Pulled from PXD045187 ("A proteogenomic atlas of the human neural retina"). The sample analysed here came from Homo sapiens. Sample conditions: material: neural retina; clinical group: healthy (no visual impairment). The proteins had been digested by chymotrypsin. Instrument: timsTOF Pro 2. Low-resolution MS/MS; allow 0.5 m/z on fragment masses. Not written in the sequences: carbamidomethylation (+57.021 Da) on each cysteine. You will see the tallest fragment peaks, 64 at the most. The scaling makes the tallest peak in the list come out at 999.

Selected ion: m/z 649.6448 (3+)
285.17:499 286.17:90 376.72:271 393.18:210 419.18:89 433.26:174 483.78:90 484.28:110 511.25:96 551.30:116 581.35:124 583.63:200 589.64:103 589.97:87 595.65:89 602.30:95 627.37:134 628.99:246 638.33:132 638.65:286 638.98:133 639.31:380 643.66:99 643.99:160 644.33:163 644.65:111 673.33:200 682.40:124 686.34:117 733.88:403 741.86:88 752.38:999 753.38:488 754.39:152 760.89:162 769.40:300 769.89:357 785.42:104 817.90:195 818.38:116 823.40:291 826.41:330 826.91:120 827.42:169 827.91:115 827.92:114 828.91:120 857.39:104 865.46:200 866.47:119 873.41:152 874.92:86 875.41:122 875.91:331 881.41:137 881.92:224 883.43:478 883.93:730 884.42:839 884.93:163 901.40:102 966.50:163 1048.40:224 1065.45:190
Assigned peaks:
- b2+, 285.17
- b4+, 511.25
- b5+, 639.31
- b6+, 752.38
- b6++, 376.72
- b7+, 865.46
- b7++, 433.26
- b8+, 966.50
- b8++, 483.78
- b13++, 733.88
- b14++, 769.40
- b15++, 826.41
- b16++, 883.93
- y3-NH3+, 393.18
- p-H2O+++, 643.99
- b6+ M+1, 753.38
- b7+ M+1, 866.47
Candidate: FHPEQLITGKEDAANNY
Reliability: near certain, 98%
PTMs: none
Calculated mass: 1945.9170 Da
Precursor error: -2.3 ppm
Bond coverage: 10 of 16
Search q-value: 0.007
Stretches of unproven order: F1-H2, P3-E4, G9-A13